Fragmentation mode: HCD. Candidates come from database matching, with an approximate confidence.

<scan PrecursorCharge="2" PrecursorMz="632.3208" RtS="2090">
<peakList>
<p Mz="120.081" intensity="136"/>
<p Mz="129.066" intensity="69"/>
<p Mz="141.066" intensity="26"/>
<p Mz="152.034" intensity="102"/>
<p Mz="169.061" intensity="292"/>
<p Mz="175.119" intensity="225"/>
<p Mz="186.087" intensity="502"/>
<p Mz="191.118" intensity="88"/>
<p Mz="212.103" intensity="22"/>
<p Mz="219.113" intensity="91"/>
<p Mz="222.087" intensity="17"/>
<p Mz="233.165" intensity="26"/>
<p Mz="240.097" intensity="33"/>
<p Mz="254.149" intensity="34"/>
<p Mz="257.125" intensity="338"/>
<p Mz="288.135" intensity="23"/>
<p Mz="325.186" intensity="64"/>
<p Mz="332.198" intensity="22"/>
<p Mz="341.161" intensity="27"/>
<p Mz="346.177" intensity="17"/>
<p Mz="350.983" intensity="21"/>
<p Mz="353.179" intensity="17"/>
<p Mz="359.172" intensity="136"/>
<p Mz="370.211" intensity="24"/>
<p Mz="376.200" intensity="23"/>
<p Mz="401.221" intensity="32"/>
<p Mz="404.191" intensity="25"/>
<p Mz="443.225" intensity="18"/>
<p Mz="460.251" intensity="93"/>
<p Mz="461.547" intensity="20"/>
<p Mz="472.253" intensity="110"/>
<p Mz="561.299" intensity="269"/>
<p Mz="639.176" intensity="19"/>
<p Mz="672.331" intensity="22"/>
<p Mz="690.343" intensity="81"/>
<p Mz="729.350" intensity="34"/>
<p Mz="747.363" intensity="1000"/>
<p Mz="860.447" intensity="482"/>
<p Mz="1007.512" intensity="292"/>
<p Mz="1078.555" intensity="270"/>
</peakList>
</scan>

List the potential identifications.
GQAFLGETGLDR [0.99]

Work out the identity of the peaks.
| m/z | ion |
|---|---|
| 120.081 | Imm-F |
| 169.061 | b2-NH3 |
| 175.119 | y1 |
| 186.087 | b2 |
| 191.118 | int(AF-CO) |
| 219.113 | int(AF) |
| 240.097 | b3-NH3 |
| 257.125 | b3 |
| 332.198 | int(AFL) |
| 376.200 | a4 |
| 404.191 | b4 |
| 443.225 | y4-NH3 |
| 460.251 | y4 |
| 561.299 | y5 |
| 672.331 | y6-H2O |
| 690.343 | y6 |
| 729.350 | y7-H2O |
| 747.363 | y7 |
| 860.447 | y8 |
| 1007.512 | y9 |
| 1078.555 | y10 |

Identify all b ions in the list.
b2, b3 and b4.